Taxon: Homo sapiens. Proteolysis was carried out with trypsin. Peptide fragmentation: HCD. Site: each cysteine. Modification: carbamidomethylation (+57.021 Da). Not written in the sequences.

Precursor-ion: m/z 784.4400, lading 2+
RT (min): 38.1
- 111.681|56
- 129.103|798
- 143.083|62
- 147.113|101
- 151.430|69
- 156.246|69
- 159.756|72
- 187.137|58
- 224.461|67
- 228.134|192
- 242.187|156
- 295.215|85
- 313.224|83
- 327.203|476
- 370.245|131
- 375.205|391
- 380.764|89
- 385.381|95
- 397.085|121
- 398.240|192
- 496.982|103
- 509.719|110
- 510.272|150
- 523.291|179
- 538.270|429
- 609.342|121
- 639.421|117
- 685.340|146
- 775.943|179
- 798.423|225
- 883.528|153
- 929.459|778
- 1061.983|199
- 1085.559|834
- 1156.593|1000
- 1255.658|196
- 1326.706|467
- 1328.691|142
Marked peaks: 1156.593 is y11; 1085.559 is y10; 929.459 is y8; 327.203 is internal-VAGV; 1326.706 is y13; 798.423 is y7; 1255.658 is y12; 228.134 is internal-VAG; 242.187 is b2; 685.340 is y6; 370.245 is internal-KAVA; 639.421 is b7; 295.215 is b3-18; 313.224 is b3
Best hit: LKAVAGVMITASHNR
Chance of being right: 99%
Chemical formula: C67H118N22O19S
Intensity explained: 55%
Protein match: Glucose 1,6-bisphosphate synthase (PGM2L1, Q6PCE3)
Species: Homo sapiens
Measured neutral mass: 1566.865 Da